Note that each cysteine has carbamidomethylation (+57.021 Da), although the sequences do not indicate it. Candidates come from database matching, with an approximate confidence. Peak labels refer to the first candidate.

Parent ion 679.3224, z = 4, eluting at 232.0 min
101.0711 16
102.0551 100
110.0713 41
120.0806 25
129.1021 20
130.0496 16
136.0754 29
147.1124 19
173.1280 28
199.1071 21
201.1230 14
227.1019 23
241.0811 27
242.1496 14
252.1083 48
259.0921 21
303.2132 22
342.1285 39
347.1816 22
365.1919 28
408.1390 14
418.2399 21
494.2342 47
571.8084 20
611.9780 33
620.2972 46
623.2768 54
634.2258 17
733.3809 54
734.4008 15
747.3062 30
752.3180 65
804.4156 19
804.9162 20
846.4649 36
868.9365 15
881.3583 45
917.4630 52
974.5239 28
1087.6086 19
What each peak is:
y1 147.1124
y2 303.2132
y3 418.2399
y5 620.2972
y6 733.3809
y7 846.4649
y8 974.5239
y9 1087.6086
y13 2+ 804.4156
y14 2+ 868.9365
y15 2+ 917.4630
y15 3+ 611.9780
b2 252.1083
b3 365.1919
b4 494.2342
b5 623.2768
b6 752.3180
b7 881.3583
y1-H2O 129.1021
b3-H2O 347.1816
internal-LS-CO 173.1280
internal-EP-CO 199.1071
internal-LS 201.1230
internal-EP 227.1019
internal-EE-H2O 241.0811
internal-LQ 242.1496
internal-EE 259.0921
internal-PED 342.1285
internal-EDY 408.1390
Imm-Q 101.0711
Imm-E 102.0551
Imm-H 110.0713
Imm-Y 136.0754
y13 2+ 13C 804.9162
Assignment: HNLEEEEPEDYELLQILSDDRK
Probability: 99%
Lower-ranked matches: nothing close
Elemental formula: C116H180N30O45; Precursor mass error: -4.2 ppm; Intensity explained: 90%; Observed mass: 2713.260 Da

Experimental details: Organism: Homo sapiens. Recorded for this sample: material: cell line; strain: PEO4. The proteins underwent trypsin digestion. Fragmentation used: HCD.